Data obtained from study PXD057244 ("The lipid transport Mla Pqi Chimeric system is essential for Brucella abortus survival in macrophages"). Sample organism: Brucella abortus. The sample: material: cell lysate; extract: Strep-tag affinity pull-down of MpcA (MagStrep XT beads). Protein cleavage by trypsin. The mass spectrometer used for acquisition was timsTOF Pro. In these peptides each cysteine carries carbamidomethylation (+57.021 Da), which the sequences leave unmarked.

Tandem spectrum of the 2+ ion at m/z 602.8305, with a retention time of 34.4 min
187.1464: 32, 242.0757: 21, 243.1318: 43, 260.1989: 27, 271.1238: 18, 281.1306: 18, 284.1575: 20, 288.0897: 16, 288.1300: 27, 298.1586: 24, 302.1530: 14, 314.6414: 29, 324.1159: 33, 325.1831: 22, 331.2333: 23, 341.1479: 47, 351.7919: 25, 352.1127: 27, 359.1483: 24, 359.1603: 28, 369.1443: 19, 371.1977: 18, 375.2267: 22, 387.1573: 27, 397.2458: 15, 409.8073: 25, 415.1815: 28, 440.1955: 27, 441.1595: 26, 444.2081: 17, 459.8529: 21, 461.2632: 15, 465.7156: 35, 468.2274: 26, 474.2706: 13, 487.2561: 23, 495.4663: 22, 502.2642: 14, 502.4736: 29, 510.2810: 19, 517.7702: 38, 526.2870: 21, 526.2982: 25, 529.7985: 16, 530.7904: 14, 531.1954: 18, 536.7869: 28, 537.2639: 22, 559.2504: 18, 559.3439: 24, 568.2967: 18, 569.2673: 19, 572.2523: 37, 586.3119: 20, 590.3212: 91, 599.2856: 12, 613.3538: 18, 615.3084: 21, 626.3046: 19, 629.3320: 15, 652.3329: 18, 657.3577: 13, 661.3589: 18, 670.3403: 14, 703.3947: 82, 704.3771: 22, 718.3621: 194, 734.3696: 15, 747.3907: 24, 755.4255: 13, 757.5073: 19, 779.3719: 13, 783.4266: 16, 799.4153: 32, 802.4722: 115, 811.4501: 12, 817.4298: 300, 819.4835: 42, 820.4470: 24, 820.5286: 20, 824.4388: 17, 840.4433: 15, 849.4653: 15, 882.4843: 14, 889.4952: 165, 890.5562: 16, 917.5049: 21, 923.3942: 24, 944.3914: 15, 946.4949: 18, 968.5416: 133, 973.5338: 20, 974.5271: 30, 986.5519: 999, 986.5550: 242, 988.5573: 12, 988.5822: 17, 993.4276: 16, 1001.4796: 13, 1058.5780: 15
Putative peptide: FAPSVIEGSLGK
Chance of being right: 99%
Calculated monoisotopic mass: 1203.6499 Da; Matched intensity: 40%; Bonds covered: 6 of 11; Protein's organism: Brucella abortus; Observed mass: 1203.646 Da; Stretches of unproven order: F1-A2, G8-K12
Assignments: y10 (986.5519), y9 (889.4952), y10-H2O (968.5416), y8 (802.4722), y6 (590.3212), y7 (703.3947), b3-H2O (298.1586), int. PSVIE (526.2870), int. PSV (284.1575), int. PSVI (397.2458), y5 (461.2632), b5 (502.2642), a5 (474.2706)